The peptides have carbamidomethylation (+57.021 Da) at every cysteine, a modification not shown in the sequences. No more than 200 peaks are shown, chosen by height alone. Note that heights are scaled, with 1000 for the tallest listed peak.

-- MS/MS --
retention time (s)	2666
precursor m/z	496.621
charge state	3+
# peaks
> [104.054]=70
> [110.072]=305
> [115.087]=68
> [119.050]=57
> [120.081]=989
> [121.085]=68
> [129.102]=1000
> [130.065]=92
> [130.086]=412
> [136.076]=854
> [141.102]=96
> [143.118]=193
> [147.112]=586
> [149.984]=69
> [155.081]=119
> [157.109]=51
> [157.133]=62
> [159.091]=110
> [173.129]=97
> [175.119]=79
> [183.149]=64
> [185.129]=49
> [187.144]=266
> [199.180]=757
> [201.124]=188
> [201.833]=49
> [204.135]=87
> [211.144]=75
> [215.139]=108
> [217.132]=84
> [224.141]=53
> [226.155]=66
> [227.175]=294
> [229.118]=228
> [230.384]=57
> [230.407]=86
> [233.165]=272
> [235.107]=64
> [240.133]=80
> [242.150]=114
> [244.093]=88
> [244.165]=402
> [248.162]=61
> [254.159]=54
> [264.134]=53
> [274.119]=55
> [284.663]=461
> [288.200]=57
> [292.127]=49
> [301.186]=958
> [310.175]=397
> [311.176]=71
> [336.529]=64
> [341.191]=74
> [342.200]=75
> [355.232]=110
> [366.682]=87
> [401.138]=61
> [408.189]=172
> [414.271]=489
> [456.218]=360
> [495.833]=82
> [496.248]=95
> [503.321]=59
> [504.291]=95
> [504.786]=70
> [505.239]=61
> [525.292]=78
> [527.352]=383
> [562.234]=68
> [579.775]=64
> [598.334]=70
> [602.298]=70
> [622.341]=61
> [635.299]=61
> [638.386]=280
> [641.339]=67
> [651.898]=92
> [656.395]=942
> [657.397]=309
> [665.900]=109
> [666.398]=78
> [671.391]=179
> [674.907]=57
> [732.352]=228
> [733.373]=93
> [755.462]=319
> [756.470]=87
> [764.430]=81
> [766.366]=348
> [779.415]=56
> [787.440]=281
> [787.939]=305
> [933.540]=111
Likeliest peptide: IIQYGSAVELIGPK
Confidence: 0.99
Runners-up: none close
Mods: none
Chemical formula: C69H114N16O20
Theoretical neutral mass: 1486.8395 Da
Explained intensity: 47%
Cleavages seen: 9 of 13
From protein: NAD/NADP octopine/nopaline dehydrogenase, alpha-helical domain-containing protein (TGGT1_290200, S7VXT3)
Species: Toxoplasma gondii
Precursor neutral mass: 1486.841 Da
Marked peaks:
ion	m/z
y1-H2O	129.10
y1-NH3	130.09
imm Y	136.08
y1	147.11
a2	199.18
y2-H2O	226.16
b2	227.18
y2	244.17
y3	301.19
internal VEL	342.20
b3	355.23
y4	414.27
y5	527.35
y12-H2O++	622.34
y6-H2O	638.39
y6	656.40
y6 isotope	657.40
y7	755.46
y7 isotope	756.47

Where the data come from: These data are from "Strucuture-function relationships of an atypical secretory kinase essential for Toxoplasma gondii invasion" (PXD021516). Sample from Toxoplasma gondii GT1. Digestion protease: trypsin. Instrument used: Q Exactive Plus.